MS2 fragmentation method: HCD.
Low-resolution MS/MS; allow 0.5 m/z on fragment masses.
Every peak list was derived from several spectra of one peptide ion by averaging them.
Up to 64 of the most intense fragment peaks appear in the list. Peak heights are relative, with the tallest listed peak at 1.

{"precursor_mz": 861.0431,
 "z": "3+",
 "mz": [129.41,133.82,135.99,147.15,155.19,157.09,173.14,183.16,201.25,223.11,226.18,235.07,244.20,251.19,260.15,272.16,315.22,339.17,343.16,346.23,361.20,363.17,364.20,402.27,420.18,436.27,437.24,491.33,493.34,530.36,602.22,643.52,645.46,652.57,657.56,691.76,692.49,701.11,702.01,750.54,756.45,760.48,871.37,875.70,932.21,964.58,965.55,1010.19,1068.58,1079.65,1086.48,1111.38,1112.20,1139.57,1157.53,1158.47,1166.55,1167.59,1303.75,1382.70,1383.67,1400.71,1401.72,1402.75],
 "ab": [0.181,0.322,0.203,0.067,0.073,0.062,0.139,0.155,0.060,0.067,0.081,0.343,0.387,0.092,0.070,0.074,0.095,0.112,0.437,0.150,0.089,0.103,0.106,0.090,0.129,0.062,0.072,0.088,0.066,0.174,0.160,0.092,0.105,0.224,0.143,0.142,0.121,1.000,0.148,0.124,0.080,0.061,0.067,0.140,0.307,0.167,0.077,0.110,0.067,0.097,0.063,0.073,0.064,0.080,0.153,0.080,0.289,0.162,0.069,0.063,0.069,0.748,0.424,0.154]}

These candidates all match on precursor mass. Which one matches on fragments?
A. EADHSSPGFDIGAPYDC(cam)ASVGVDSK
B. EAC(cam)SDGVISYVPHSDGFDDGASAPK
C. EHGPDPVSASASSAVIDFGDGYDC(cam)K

Result: B, EAC(cam)SDGVISYVPHSDGFDDGASAPK.

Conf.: confident, 99%
Explained peaks: y14 2+ at 701.11, y14 at 1400.71, b3-H2O at 343.16, y14 isotope at 1401.72, y2 at 244.20, y18 2+ at 932.21, y12 at 1166.55, y13 2+ at 652.57, imm Y at 135.99, y6 at 530.36, y10 at 964.58, y12 isotope at 1167.59, b6-H2O at 602.22, b2-H2O at 183.16, y17 2+ at 875.70, a2 at 173.14, a4 at 420.18, y15 2+ at 750.54, y20 2+ at 1010.19, y7 at 645.46, y11 at 1079.65, y3 at 315.22, y13-H2O 2+ at 643.52, y4 at 402.27, b3 at 361.20, y2-H2O at 226.18, y10 isotope at 965.55, y22 2+ at 1111.38, y13 at 1303.75, y14-NH3 at 1383.67, y1 at 147.15, y14-H2O at 1382.70, y8 at 760.48, b2 at 201.25